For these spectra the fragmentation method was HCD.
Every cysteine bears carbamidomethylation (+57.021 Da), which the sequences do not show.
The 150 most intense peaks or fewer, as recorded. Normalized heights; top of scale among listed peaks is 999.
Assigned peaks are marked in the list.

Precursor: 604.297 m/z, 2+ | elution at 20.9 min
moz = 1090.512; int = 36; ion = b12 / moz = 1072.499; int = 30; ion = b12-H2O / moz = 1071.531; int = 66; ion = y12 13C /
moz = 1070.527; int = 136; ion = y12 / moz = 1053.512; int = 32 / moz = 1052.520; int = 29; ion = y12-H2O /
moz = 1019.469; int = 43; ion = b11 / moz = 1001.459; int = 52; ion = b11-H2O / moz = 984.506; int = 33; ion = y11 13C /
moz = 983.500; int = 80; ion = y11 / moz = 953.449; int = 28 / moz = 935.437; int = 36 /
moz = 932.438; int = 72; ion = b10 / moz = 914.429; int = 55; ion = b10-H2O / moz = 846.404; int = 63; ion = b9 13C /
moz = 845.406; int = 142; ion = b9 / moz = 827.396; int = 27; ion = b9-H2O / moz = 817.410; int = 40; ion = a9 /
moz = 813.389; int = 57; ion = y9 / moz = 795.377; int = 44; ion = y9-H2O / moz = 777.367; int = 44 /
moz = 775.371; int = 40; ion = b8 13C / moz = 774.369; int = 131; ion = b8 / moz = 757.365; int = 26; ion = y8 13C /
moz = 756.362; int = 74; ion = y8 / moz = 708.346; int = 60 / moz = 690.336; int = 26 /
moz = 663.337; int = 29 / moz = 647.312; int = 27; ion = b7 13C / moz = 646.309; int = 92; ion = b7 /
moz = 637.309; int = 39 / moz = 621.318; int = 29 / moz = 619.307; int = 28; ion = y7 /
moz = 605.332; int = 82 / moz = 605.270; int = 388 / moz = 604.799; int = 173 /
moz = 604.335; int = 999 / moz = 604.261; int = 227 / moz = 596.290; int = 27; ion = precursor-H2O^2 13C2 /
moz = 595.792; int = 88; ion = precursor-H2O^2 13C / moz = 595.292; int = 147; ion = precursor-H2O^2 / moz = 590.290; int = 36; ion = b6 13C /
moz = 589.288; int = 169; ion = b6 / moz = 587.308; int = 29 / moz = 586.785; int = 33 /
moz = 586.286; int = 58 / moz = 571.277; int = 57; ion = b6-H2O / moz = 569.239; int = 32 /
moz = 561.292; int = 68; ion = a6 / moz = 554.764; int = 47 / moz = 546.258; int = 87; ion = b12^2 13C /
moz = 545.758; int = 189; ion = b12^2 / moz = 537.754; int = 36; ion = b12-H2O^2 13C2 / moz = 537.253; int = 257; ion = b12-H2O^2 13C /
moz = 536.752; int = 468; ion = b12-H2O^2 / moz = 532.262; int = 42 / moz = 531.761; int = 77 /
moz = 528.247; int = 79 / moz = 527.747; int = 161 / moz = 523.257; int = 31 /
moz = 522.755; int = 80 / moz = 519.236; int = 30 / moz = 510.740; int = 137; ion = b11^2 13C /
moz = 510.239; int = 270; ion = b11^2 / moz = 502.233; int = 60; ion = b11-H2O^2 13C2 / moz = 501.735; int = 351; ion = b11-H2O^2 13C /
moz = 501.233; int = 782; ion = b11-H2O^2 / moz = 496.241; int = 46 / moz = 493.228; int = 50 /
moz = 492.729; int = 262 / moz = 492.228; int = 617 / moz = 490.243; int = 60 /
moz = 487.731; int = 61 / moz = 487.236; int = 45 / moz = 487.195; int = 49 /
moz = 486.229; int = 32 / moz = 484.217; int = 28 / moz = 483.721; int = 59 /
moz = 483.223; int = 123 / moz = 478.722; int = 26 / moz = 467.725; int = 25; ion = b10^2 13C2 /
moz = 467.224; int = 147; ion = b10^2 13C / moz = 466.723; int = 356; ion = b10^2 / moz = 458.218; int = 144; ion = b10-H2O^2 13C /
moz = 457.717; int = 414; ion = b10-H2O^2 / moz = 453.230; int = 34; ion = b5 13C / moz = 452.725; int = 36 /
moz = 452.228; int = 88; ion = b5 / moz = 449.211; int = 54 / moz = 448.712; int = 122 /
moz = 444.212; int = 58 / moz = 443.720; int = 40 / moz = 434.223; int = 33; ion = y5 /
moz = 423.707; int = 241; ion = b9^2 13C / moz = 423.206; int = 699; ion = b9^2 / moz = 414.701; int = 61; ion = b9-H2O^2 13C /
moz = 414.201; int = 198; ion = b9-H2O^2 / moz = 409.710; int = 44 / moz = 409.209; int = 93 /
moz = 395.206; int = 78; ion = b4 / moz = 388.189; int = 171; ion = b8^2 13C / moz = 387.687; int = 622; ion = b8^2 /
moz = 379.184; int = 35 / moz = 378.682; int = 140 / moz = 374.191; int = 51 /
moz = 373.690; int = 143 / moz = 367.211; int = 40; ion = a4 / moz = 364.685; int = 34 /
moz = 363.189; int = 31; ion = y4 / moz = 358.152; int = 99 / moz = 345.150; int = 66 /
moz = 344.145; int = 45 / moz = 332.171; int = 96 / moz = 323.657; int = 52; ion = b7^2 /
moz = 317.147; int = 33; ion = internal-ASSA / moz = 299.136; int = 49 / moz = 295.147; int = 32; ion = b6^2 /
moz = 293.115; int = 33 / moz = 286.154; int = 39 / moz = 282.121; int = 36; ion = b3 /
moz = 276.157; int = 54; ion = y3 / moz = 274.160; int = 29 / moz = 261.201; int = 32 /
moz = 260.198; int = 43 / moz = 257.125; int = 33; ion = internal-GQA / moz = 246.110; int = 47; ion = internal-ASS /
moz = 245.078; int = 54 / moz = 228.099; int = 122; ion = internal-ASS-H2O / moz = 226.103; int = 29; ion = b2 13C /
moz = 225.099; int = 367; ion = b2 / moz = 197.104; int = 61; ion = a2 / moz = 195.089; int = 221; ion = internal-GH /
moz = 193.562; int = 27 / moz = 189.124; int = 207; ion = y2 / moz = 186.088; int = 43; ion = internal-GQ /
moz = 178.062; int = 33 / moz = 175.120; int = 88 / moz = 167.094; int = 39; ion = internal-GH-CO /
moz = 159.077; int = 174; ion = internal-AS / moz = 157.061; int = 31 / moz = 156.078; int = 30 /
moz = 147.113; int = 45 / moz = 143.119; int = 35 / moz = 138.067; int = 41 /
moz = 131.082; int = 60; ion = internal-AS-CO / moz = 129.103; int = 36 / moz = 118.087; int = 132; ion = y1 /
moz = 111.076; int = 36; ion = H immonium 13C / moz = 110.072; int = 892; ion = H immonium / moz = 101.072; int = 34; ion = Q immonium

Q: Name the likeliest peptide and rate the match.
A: HSGIGHGQASSAV
Chance of being right: 0.99

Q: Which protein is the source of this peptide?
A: Filaggrin (FLG, P20930), residues 2019 to 2031.

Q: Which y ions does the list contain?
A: y1, y2, y3, y4, y5, y7, y8, y9, y11 and y12.